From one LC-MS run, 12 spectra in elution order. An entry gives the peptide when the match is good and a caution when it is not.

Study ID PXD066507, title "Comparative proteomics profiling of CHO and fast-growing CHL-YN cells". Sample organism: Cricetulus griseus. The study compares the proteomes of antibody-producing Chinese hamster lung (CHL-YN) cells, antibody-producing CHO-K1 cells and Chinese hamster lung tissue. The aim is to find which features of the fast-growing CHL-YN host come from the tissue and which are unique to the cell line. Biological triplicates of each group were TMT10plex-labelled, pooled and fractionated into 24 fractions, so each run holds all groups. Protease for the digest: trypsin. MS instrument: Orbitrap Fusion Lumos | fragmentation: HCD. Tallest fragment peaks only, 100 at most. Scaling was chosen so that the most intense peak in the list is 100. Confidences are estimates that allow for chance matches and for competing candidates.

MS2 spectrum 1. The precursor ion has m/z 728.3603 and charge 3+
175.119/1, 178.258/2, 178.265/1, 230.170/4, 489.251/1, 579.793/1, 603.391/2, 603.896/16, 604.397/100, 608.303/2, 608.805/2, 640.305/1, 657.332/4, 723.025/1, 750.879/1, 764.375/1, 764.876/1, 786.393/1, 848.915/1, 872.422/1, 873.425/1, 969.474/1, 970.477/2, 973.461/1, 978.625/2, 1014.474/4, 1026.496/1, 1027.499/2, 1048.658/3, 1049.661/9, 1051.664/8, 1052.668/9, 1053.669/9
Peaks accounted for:
* 175.119 = y1 +R
* 657.332 = y7
* 872.422 = y10 +SGA
* 969.474 = y11 +P
* 1026.496 = y12 +G
* 489.251 = b3 +(tmt)-SGD
* 848.915 = b17 2+
* 640.305 = y7-NH3
* 230.170 = tag ion
Call: (tmt)-SGDRGETGPAGPSGAP(ox)GPAGSR, probability 0.35; else another sequence or form, probability 0.65

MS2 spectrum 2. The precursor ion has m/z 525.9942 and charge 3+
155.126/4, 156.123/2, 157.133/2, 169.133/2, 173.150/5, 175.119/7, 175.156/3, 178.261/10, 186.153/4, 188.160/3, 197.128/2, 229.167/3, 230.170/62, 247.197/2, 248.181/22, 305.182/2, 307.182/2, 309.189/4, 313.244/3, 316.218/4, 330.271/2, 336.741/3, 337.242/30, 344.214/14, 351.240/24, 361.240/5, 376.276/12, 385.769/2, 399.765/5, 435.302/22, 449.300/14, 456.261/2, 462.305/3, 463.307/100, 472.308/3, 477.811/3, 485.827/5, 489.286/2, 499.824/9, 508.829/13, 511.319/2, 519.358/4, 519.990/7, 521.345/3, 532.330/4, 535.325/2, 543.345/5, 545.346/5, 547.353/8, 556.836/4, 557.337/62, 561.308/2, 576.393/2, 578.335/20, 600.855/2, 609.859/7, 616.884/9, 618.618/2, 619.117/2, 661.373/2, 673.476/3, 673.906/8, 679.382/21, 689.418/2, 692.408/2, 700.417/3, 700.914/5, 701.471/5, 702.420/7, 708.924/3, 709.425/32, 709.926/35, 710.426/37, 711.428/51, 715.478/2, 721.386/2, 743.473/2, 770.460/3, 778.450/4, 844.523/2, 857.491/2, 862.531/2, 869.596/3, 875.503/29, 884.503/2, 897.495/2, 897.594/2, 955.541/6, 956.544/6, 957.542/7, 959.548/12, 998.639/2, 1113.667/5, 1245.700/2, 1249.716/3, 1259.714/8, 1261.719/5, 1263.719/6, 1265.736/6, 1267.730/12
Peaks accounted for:
* 376.276 = y1 +K(tmt)
* 463.307 = y2 +S
* 578.335 = y3 +N(deam)
* 679.382 = y4 +T
* 778.450 = y5 +V
* 875.503 = y6 +P
* 616.884 = y7 2+ +K(tmt)
* 344.214 = b1 +(tmt)-N
* 701.471 = b2 +K(tmt)
* 351.240 = b2 2+
* 399.765 = b3 2+ +P
* 897.594 = b4 +V
* 449.300 = b4 2+
* 998.639 = b5 +T
* 499.824 = b5 2+
* 1113.667 = b6 +N(deam)
* 557.337 = b6 2+
* 600.855 = b7 2+ +S
* 561.308 = y3-NH3
* 661.373 = y4-H2O
* 857.491 = y6-H2O
* 316.218 = a1
* 673.476 = a2
* 869.596 = a4
* 519.990 = parent-H2O 3+
* 230.170 = tag ion
Call: (tmt)-NK(tmt)PVTN(deam)SK(tmt), probability 0.99
Precursor mass error: +0.5 ppm; Explained intensity: 46%; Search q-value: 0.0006; Stretches of unproven order: none

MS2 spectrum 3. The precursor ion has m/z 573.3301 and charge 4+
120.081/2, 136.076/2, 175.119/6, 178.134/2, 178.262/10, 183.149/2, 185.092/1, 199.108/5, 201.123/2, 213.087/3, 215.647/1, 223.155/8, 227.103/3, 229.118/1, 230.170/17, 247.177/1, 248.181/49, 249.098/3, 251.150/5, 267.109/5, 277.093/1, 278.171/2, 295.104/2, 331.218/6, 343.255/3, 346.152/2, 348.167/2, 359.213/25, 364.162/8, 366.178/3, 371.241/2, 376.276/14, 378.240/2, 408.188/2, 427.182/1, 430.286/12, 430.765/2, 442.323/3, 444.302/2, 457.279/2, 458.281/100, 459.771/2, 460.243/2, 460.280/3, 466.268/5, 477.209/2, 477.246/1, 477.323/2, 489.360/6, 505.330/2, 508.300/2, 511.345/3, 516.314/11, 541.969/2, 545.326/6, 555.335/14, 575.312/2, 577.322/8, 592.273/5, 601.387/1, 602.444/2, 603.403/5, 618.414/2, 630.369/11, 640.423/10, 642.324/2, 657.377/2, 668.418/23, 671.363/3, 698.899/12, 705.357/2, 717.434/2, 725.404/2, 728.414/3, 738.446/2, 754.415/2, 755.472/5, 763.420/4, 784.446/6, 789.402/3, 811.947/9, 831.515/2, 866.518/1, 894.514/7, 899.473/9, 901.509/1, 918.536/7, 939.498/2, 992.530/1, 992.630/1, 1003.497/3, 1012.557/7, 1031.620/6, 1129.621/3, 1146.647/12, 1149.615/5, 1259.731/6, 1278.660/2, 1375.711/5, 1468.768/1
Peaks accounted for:
* 376.276 = y1 +K(tmt)
* 489.360 = y2 +I
* 343.255 = b1 +(tmt)-L
* 442.323 = b2 +V
* 918.536 = b6
* 1031.620 = b7 +L
* 618.414 = y3-H2O
* 901.509 = b6-NH3
* 725.404 = b11-H2O 2+
* 754.415 = b12-NH3 2+
* 120.081 = immonium F
* 136.076 = immonium Y
* 230.170 = tag ion
Call: (tmt)-LVGQQYLHDALGEFIK(tmt) selected as M+1, probability 0.75; else another sequence or form, probability 0.25

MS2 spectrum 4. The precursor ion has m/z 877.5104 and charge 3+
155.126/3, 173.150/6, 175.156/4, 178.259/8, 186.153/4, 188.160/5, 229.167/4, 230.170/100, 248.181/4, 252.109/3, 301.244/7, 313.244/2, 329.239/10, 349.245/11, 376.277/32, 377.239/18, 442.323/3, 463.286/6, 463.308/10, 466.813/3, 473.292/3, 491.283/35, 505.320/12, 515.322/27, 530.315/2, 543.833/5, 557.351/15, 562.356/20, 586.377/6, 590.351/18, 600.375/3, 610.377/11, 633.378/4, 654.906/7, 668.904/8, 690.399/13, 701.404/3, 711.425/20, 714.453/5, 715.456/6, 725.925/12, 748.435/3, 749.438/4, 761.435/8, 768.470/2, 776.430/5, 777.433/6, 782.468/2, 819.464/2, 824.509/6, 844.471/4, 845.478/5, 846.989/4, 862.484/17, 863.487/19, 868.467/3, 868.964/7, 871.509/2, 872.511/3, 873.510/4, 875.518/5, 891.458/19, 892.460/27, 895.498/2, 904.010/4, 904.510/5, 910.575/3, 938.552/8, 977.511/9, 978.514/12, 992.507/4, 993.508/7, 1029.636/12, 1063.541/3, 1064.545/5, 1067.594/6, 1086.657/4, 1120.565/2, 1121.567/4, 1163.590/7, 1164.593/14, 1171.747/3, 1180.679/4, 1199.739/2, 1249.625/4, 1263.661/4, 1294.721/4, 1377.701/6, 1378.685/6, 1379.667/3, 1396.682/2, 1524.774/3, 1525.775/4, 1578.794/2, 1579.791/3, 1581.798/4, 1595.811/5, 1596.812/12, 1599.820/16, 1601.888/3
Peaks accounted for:
* 376.277 = y1 +K(tmt)
* 463.308 = y2 +S
* 610.377 = y3 +F
* 711.425 = y4 +T
* 824.509 = y5 +I
* 938.552 = y6 +N
* 1067.594 = y7 +E
* 1180.679 = y8 +L
* 1294.721 = y9 +N
* 1601.888 = y12 +GIH
* 329.239 = b1 +(tmt)-V
* 442.323 = b2 +I
* 557.351 = b3 +D
* 1029.636 = b5 +K(tmt)N(deam)
* 515.322 = b5 2+
* 1086.657 = b6 +G
* 543.833 = b6 2+
* 1199.739 = b7 +I
* 600.375 = b7 2+
* 668.904 = b8 2+ +H
* 725.925 = b9 2+ +N
* 782.468 = b10 2+ +L
* 846.989 = b11 2+ +E
* 904.010 = b12 2+ +N
* 895.498 = b12-NH3 2+
* 301.244 = a1
* 1171.747 = a7
* 871.509 = parent-H2O 3+
* 530.315 = K(tmt)N(deam)G internal
* 586.377 = IDK(tmt) internal
* 701.404 = IDK(tmt)N(deam) internal
* 230.170 = tag ion
* 904.510 = b12 2+ M+1
Call: (tmt)-VIDK(tmt)N(deam)GIHNLENITFSK(tmt), probability 0.99
Precursor mass error: +1.7 ppm; Explained intensity: 41%; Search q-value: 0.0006; Source protein: Proteasome subunit beta (Psmb2, G3H9V0); Stretches of unproven order: K4-N5

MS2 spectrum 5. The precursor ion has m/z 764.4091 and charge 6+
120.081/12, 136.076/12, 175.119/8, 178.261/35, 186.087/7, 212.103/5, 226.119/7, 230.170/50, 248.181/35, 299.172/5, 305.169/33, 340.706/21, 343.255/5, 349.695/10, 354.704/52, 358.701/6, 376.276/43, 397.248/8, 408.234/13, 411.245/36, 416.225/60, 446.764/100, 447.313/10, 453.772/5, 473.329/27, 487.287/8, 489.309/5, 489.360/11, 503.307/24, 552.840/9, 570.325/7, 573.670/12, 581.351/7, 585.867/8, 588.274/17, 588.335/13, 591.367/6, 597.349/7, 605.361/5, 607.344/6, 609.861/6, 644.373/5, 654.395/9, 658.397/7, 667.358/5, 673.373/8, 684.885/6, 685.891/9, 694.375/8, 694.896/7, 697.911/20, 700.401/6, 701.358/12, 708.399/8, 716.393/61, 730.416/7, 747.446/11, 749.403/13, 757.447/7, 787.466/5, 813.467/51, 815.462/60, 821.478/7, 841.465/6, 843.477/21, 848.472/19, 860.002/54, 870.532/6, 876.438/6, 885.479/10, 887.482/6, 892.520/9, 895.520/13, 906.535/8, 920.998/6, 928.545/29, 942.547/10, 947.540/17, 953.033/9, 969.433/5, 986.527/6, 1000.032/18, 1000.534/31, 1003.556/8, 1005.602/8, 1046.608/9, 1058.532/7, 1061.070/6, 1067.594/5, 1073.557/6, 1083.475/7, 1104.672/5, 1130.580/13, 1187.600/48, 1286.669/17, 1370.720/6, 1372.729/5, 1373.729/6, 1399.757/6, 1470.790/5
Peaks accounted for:
* 376.276 = y1 +K(tmt)
* 473.329 = y2 +P
* 813.467 = y6
* 585.867 = y7 2+ +K(tmt)
* 654.395 = y8 2+ +H
* 697.911 = y9 2+ +S
* 747.446 = y10 2+ +V
* 860.002 = y12 2+ +PQ
* 573.670 = y12 3+
* 895.520 = y13 2+ +A
* 597.349 = y13 3+
* 953.033 = y14 2+ +D
* 1003.556 = y15 2+ +T
* 1061.070 = y16 2+ +D
* 487.287 = b2 +(tmt)-AW
* 588.335 = b3 +T
* 716.393 = b4 +Q
* 815.462 = b5 +V
* 928.545 = b6 +L
* 570.325 = b3-H2O
* 787.466 = a5
* 212.103 = PGG internal
* 299.172 = LGQ internal
* 673.373 = AEDK(tmt) internal
* 906.535 = PQVSHK(tmt) internal
* 230.170 = tag ion
Call: (tmt)-AWTQVLLGQAEDK(tmt)AEVDM(ox)DTDAPQVSHK(tmt)PGGEPK(tmt) selected as M+1, probability 0.98
Explained intensity: 35%; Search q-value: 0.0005; Stretches of unproven order: A1-W2, L7-M18, P23-Q24, P29-E32

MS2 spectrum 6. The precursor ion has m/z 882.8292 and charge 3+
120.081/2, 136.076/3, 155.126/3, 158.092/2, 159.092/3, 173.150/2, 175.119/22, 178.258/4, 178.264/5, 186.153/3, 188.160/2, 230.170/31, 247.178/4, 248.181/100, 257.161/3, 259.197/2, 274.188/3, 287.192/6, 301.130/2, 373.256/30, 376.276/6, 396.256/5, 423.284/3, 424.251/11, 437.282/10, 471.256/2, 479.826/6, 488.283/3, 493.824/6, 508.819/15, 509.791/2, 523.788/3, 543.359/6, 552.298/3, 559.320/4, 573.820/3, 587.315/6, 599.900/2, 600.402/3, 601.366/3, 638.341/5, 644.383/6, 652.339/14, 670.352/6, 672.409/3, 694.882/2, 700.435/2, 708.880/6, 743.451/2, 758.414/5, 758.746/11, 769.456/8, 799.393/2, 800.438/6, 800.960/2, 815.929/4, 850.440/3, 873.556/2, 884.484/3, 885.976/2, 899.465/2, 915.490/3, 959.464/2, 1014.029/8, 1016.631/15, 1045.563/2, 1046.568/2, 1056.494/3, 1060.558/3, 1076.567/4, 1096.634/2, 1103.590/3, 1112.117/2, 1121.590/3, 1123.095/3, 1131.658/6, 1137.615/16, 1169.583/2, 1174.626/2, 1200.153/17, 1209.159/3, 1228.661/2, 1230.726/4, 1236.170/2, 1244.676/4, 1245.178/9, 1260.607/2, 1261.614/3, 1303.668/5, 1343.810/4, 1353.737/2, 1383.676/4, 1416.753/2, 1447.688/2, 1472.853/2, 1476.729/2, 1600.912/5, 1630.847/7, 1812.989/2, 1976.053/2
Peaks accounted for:
* 175.119 = y1 +R
* 915.490 = y7
* 1260.607 = y10 +TED
* 373.256 = b3 2+ +(tmt)-K(tmt)GT
* 873.556 = b4 +Q
* 437.282 = b4 2+
* 493.824 = b5 2+ +I
* 543.359 = b6 2+ +V
* 599.900 = b7 2+ +L
* 158.092 = y1-NH3
* 159.092 = immonium W
* 230.170 = tag ion
* 600.402 = b7 2+ M+1
* 1261.614 = y10 M+1
Call: (tmt)-K(tmt)GTQIVLWTEDQELELQR selected as M+2, probability 0.99
Explained intensity: 21%; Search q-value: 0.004; Stretches of unproven order: K1-T3, T9-D11, Q12-Q17

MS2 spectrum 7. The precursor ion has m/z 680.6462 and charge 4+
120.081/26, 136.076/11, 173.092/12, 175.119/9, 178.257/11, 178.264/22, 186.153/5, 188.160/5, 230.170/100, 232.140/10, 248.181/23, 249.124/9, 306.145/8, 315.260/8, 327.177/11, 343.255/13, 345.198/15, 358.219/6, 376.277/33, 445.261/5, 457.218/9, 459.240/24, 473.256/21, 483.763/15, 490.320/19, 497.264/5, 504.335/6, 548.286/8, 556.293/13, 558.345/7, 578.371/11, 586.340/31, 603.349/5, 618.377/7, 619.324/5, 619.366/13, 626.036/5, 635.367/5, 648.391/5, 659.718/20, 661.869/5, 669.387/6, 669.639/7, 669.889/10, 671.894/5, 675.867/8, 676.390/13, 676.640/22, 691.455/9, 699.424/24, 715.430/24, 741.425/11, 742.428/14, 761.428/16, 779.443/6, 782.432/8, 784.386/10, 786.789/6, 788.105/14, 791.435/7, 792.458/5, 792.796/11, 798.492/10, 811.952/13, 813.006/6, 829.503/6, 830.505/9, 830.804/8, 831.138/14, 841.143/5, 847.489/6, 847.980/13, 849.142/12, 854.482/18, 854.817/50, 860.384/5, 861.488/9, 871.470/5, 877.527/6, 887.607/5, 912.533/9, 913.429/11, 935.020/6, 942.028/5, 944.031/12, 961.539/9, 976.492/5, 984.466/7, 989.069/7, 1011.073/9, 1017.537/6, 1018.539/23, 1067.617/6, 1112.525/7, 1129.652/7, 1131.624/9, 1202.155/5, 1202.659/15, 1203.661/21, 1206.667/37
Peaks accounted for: nothing assigned
Call: no confident match

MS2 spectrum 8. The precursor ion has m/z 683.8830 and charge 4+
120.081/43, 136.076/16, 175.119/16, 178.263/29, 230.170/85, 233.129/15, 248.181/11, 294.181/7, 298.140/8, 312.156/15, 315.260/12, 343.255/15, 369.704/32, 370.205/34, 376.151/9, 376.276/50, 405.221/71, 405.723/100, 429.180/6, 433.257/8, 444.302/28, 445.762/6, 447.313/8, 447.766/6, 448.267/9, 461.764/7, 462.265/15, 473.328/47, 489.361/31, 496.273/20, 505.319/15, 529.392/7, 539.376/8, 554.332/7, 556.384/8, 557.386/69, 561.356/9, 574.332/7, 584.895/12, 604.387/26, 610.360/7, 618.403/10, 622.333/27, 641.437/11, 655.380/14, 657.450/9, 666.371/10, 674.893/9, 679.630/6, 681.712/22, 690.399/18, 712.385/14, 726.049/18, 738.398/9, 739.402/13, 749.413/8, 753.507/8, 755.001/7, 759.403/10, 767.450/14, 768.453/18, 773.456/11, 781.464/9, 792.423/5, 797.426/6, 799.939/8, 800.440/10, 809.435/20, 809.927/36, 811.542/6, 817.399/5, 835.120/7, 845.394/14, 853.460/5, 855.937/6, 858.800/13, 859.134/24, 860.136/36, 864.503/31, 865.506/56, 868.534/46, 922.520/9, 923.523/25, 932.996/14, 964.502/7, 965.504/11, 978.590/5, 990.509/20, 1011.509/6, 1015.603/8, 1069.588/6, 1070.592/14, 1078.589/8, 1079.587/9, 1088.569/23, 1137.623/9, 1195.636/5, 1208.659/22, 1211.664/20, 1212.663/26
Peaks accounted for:
* 376.276 = y1 +K(tmt)
* 447.313 = y2 +A
* 561.356 = y3 +N
* 690.399 = y4 +E
* 655.380 = y7 2+ +K(tmt)FD
* 759.403 = y9 2+ +AD(na)
* 809.927 = y10 2+ +T
* 932.996 = y12 2+ +FV
* 622.333 = y12 3+
* 990.509 = y13 2+ +D
* 1088.569 = y15 2+ +PV
* 726.049 = y15 3+
* 1195.636 = y17 2+ +TL
* 797.426 = y17 3+
* 343.255 = b1 +(tmt)-I
* 444.302 = b2 +T
* 557.386 = b3 +L
* 753.507 = b5 +PV
* 868.534 = b6 +D
* 1015.603 = b7 +F
* 539.376 = b3-H2O
* 315.260 = a1
* 529.392 = a3
* 679.630 = parent-NH3 4+
* 312.156 = PVD internal
* 120.081 = immonium F
* 230.170 = tag ion
Call: (tmt)-ITLPVDFVTADK(tmt)FDENAK(tmt) and a sodium ion in place of a proton (+21.982 Da), position not fixed by the fragments, probability 0.90

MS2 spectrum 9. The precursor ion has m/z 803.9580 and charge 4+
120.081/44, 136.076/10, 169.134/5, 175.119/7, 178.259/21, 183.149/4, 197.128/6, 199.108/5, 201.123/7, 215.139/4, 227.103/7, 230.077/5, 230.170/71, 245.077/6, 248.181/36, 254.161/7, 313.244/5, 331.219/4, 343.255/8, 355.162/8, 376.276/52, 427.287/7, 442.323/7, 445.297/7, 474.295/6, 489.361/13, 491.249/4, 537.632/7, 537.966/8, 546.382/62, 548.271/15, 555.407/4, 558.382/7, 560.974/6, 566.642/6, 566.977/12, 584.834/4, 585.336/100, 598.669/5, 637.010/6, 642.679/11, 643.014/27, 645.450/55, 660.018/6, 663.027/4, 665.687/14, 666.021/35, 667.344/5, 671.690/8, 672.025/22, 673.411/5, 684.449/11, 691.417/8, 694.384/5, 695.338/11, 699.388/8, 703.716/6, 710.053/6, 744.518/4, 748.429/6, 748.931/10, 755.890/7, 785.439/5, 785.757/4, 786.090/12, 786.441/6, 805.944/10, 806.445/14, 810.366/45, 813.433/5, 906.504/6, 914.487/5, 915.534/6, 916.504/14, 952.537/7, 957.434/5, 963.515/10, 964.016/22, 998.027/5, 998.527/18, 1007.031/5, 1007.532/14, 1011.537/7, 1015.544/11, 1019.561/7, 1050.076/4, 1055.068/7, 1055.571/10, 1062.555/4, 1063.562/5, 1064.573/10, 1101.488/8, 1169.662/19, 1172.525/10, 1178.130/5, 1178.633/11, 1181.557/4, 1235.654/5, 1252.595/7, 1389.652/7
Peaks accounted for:
* 376.276 = y1 +K(tmt)
* 489.361 = y2 +L
* 546.382 = y3 +G
* 645.450 = y4 +V
* 744.518 = y5 +V
* 916.504 = y15 2+
* 343.255 = b1 +(tmt)-L
* 442.323 = b2 +V
* 555.407 = b3 +L
* 684.449 = b4 +E
* 748.429 = b9 2+
* 805.944 = b10 2+ +D
* 537.632 = b10 3+
* 566.642 = b11 3+ +S
* 963.515 = b13 2+ +LD
* 642.679 = b13 3+
* 1007.031 = b14 2+ +S
* 671.690 = b14 3+
* 998.027 = b14-H2O 2+
* 998.527 = b14-NH3 2+
* 1055.068 = b15-NH3 2+
* 230.170 = tag ion
* 537.966 = b10 3+ M+1
* 566.977 = b11 3+ M+1
* 643.014 = b13 3+ M+1
* 672.025 = b14 3+ M+1
* 748.931 = b9 2+ M+1
* 806.445 = b10 2+ M+1
* 964.016 = b13 2+ M+1
* 1007.532 = b14 2+ M+1
* 1055.571 = b15-NH3 2+ M+1
Call: (tmt)-LVLEHSK(tmt)DDDSLDSLLDNVVGLK(tmt) selected as M+1, probability 0.99
Explained intensity: 43%; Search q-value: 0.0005; Source protein: Protein virilizer homolog isoform X3 (Virma, A0A9J7JEM5); Stretches of unproven order: H5-D8, L12-D13, L15-N18

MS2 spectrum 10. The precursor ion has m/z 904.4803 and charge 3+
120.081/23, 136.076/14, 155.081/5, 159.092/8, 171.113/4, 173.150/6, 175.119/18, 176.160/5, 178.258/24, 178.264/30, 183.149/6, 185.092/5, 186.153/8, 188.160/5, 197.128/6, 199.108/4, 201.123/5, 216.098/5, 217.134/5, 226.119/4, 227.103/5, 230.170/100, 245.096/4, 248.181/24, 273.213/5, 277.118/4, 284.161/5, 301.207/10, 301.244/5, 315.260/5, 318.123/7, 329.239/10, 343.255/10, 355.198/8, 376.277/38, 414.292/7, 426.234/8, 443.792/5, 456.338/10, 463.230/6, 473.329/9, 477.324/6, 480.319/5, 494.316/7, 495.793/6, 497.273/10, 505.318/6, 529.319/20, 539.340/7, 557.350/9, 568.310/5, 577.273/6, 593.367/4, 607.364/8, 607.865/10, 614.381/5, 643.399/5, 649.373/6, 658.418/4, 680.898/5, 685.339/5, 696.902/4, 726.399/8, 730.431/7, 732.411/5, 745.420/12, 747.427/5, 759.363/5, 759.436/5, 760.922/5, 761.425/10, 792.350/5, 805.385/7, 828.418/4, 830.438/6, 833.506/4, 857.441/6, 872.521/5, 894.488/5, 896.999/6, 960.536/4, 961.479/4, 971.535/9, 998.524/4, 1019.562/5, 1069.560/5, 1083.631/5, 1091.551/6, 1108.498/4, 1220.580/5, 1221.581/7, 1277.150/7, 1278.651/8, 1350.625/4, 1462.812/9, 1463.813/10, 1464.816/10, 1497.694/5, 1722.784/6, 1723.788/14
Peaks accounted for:
* 175.119 = y1 +R
* 792.350 = y5
* 1220.580 = y9
* 1722.784 = y13
* 301.207 = b1 +(tmt)-A
* 414.292 = b2 +L
* 529.319 = b3 +D
* 443.792 = b4 2+ +K(tmt)
* 494.316 = b5 2+ +T
* 607.364 = b7 2+ +PE
* 680.898 = b8 2+ +F
* 745.420 = b9 2+ +E
* 318.123 = y2-NH3
* 273.213 = a1
* 120.081 = immonium F
* 136.076 = immonium Y
* 230.170 = tag ion
* 607.865 = b7 2+ M+1
* 1221.581 = y9 M+1
* 1723.788 = y13 M+1
Call: (tmt)-ALDK(tmt)TPEFELSDIFYFC(cam)R selected as M+2, probability 0.90
Explained intensity: 33%; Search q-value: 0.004; Source protein: Glycerol-3-phosphate acyltransferase 4 (Gpat4, G3HHI4); Stretches of unproven order: P6-E7, L10-I13, F14-C17

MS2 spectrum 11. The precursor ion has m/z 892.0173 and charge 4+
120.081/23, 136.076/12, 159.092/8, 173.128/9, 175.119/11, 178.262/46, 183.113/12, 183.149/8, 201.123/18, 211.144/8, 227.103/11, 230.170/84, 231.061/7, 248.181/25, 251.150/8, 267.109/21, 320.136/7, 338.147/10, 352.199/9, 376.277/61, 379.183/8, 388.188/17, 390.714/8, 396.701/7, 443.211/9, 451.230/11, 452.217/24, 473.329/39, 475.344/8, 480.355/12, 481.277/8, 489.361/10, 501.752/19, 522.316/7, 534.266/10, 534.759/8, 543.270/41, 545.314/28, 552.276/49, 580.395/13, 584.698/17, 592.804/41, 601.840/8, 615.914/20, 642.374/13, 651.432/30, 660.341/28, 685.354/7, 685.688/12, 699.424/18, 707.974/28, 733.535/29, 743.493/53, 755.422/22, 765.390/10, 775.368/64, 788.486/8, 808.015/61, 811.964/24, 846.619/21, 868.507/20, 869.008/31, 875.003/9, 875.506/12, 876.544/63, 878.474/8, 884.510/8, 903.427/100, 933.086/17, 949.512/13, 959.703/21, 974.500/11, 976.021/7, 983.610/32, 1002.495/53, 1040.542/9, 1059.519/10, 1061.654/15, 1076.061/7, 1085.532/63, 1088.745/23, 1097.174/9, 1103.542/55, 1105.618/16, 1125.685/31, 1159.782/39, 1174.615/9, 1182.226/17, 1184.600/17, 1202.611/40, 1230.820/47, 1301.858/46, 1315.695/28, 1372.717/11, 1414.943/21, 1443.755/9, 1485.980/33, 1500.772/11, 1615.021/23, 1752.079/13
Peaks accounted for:
* 376.277 = y1 +K(tmt)
* 733.535 = y2 +K(tmt)
* 846.619 = y3 +L
* 959.703 = y4 +L
* 480.355 = y4 2+
* 1088.745 = y5 +E
* 1159.782 = y6 +A
* 580.395 = y6 2+
* 1230.820 = y7 +A
* 615.914 = y7 2+
* 1301.858 = y8 +A
* 651.432 = y8 2+
* 1414.943 = y9 +L
* 707.974 = y9 2+
* 1485.980 = y10 +A
* 743.493 = y10 2+
* 1615.021 = y11 +E
* 808.015 = y11 2+
* 1752.079 = y12 +H
* 876.544 = y12 2+
* 584.698 = y12 3+
* 933.086 = y13 2+ +L
* 983.610 = y14 2+ +T
* 1061.654 = y16 2+ +GV
* 1097.174 = y17 2+ +A
* 1125.685 = y18 2+ +G
* 1182.226 = y19 2+ +I
* 788.486 = y19 3+
* 545.314 = b2 +(tmt)-SK(succ)
* 660.341 = b3 +D
* 775.368 = b4 +D
* 388.188 = b4 2+
* 903.427 = b5 +Q
* 452.217 = b5 2+
* 1002.495 = b6 +V
* 501.752 = b6 2+
* 1103.542 = b7 +T
* 552.276 = b7 2+
* 1202.611 = b8 +V
* 1315.695 = b9 +I
* 1372.717 = b10 +G
* 1443.755 = b11 +A
* 1500.772 = b12 +G
* 976.021 = b16 2+
* 1040.542 = b17 2+ +E
* 1076.061 = b18 2+ +A
* 379.183 = b4-H2O 2+
* 443.211 = b5-H2O 2+
* 1085.532 = b7-H2O
* 543.270 = b7-H2O 2+
* 1184.600 = b8-H2O
* 592.804 = b8-H2O 2+
* 974.500 = a6
* 1174.615 = a8
* 173.128 = VT-CO internal
* 183.113 = VT-H2O internal
* 201.123 = VT internal
* 231.061 = DD internal
* 251.150 = LH internal
* 267.109 = HE internal
* 320.136 = HEA-H2O internal
* 338.147 = HEA internal
* 352.199 = TLH internal
* 451.230 = LHEA internal
* 230.170 = tag ion
Call: (tmt)-SK(succ)DDQVTVIGAGVTLHEALAAAELLK(tmt)K(tmt), probability 0.90
Precursor mass error: +0.5 ppm; Explained intensity: 78%; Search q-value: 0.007; Source protein: Transketolase (Tkt, G3GUU5); Stretches of unproven order: S1-K2

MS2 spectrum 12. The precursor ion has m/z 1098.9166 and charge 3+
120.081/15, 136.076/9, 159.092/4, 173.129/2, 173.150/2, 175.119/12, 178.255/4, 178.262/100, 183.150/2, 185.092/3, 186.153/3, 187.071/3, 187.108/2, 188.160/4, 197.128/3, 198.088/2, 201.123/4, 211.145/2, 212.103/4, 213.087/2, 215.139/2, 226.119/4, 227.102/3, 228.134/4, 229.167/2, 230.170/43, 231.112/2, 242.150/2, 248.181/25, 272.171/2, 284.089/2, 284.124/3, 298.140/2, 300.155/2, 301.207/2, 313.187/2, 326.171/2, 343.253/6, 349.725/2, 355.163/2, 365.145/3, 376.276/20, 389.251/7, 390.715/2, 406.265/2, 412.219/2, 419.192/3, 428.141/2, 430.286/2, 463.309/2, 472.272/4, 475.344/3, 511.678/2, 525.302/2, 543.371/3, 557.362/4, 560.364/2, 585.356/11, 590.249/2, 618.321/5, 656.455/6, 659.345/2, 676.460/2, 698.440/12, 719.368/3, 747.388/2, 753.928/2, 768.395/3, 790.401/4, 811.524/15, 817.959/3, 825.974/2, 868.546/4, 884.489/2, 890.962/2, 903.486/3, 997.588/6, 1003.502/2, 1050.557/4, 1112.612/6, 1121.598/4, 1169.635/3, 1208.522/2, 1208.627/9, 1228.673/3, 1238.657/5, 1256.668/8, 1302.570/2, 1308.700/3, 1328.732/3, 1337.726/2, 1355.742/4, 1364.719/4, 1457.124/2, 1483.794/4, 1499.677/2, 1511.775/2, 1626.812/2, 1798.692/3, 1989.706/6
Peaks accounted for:
* 175.119 = y1 +R
* 389.251 = y3 +IT
* 618.321 = y6 +GGD
* 719.368 = y7 +T
* 790.401 = y8 +A
* 903.486 = y9 +L
* 1050.557 = y10 +F
* 1121.598 = y11 +A
* 1208.627 = y12 +S
* 1364.719 = y14 +GV
* 1511.775 = y15 +F
* 1626.812 = y16 +D
* 301.207 = b1 +(tmt)-A
* 472.272 = b3 +GN
* 585.356 = b4 +I
* 698.440 = b5 +L
* 811.524 = b6 +L
* 868.546 = b7 +G
* 997.588 = b8 +E
* 1112.612 = b9 +D
* 1169.635 = b10 +G
* 1256.668 = b11 +S
* 1355.742 = b12 +V
* 1483.794 = b13 +Q
* 747.388 = y15-H2O 2+
* 1238.657 = b11-H2O
* 1337.726 = b12-H2O
* 557.362 = a4
* 1228.673 = a11
* 300.155 = LGE internal
* 313.187 = QIA internal
* 419.192 = DFGV internal
* 120.081 = immonium F
* 230.170 = tag ion
Call: (tmt)-AGNILLGEDGSVQIADFGVSAFLATGGDITR selected as M+1, probability 0.99
Explained intensity: 40%; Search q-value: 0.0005; Stretches of unproven order: G2-N3, I14-A15, G18-V19, G26-D28, I29-T30